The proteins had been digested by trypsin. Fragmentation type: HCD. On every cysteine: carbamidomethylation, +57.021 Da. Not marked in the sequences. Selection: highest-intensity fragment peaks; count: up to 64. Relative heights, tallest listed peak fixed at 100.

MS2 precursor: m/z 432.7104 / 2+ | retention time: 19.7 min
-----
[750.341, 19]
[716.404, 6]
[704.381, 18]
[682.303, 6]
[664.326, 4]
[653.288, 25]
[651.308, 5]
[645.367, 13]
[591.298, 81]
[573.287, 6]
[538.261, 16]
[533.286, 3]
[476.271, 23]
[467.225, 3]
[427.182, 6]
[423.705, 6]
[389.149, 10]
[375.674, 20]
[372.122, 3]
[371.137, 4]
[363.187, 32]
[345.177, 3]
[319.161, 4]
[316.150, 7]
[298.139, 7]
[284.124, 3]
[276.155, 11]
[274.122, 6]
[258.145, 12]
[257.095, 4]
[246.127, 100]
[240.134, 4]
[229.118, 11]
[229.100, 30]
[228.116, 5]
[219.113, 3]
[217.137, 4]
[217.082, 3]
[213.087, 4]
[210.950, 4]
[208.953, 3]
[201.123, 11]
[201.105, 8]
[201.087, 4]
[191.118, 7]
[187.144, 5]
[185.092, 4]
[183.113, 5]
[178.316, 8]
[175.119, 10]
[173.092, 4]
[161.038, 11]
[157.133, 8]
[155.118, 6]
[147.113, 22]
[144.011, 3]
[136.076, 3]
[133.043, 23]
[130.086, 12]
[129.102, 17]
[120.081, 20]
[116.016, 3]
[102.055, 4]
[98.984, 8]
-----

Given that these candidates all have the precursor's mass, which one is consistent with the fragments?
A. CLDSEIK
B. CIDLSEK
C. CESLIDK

Chosen: B (CIDLSEK). Series b and y, matched ions: 6 for A, 8 for B and 2 for C.

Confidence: 0.99
Labelled peaks:
* 102.055 = Imm-E
* 129.102 = y1-H2O
* 130.086 = y1-NH3
* 133.043 = a1
* 147.113 = y1
* 183.113 = internal LS-H2O
* 201.123 = internal LS
* 217.082 = internal SE
* 229.118 = internal ID
* 246.127 = a2
* 258.145 = y2-H2O
* 274.122 = b2
* 276.155 = y2
* 298.139 = internal DLS-H2O
* 316.150 = internal DLS
* 345.177 = y3-H2O
* 363.187 = y3
* 371.137 = b3-H2O
* 389.149 = b3
* 423.705 = precursor-H2O²⁺
* 476.271 = y4
* 573.287 = y5-H2O
* 591.298 = y5
* 704.381 = y6